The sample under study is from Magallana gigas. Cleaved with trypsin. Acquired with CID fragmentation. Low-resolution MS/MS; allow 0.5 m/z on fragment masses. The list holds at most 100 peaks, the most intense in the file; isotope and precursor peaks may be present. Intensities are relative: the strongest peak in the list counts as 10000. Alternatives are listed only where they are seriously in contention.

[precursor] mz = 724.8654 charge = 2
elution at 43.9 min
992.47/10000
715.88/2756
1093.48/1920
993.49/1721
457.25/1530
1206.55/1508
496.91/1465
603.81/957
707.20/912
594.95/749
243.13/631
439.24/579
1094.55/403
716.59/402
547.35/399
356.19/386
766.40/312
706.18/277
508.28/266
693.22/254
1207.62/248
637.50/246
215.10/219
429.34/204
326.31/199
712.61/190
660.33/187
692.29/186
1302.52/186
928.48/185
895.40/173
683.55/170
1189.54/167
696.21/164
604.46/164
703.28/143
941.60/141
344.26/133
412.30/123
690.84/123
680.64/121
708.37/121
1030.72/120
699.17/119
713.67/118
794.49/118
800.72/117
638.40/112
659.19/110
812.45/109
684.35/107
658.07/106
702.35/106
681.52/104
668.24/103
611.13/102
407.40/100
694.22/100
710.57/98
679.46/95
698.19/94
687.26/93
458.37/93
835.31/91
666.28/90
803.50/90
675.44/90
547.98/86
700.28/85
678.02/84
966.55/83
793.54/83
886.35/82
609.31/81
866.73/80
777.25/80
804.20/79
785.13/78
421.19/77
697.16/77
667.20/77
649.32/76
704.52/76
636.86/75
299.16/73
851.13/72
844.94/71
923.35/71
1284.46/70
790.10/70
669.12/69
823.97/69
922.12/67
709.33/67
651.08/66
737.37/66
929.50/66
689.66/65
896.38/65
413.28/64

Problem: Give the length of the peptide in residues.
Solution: 12 residues.

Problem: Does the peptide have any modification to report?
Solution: Yes. Mods: oxidation on M10.

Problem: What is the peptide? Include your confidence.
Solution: LELTPEEETM[Oxidation]IK
Estimated confidence: very high

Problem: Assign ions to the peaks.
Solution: 508.28 [y_4]; 637.50 [y_5]; 766.40 [y_6]; 992.47 [y_8]; 496.91 [y_8^2+]; 1093.48 [y_9]; 547.35 [y_9^2+]; 1206.55 [y_10]; 603.81 [y_10^2+]; 356.19 [b_3]; 457.25 [b_4]; 594.95 [y_10-H2O^2+]; 439.24 [b_4-H2O]; 215.10 [a_2]; 429.34 [a_4]; 715.88 [prec-H2O^2+]; 716.59 [prec-NH3^2+]; 458.37 [b_4 iso1]; 638.40 [y_5 iso1]; 993.49 [y_8 iso1]; 1094.55 [y_9 iso1]; 1207.62 [y_10 iso1]

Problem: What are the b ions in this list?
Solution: b3 and b4.